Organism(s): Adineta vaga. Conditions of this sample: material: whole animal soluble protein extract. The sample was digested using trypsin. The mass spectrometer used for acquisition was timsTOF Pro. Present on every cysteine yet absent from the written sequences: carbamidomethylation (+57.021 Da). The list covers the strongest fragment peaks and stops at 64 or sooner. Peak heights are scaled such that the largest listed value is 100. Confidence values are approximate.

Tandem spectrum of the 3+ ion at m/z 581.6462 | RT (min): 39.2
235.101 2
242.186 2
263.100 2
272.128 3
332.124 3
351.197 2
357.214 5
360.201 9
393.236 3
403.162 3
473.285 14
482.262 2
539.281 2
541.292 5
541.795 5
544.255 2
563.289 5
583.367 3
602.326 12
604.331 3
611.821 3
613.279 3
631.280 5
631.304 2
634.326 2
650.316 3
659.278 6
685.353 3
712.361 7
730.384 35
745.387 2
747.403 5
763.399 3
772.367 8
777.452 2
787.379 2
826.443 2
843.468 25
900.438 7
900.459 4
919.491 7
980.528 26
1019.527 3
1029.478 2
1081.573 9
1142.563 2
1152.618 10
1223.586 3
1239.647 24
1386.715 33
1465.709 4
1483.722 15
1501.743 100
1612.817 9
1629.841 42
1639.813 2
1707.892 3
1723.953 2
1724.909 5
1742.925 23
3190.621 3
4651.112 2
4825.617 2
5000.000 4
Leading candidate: LKDFSATHLQELANR
Est. probability: 0.99
Modifications: none
Formula: C76H123N23O24
Theoretical neutral mass: 1741.9111 Da
Precursor error: +3.2 ppm
Intensity explained: 76%
Cleavages seen: 12 of 14
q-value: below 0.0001
Observed mass: 1741.917 Da
Ions assigned:
242.186: b2
357.214: b3
360.201: y3
473.285: y4
541.292: y9++
541.795: y9++ M+1
602.326: y5
685.353: y12-NH3++
730.384: y6
745.387: b7-H2O
763.399: b7
826.443: y7-NH3
843.468: y7
900.459: b8
980.528: y8
1081.573: y9
1152.618: y10
1239.647: y11
1386.715: y12
1483.722: y13-H2O
1501.743: y13
1612.817: y14-NH3
1629.841: y14
1742.925: precursor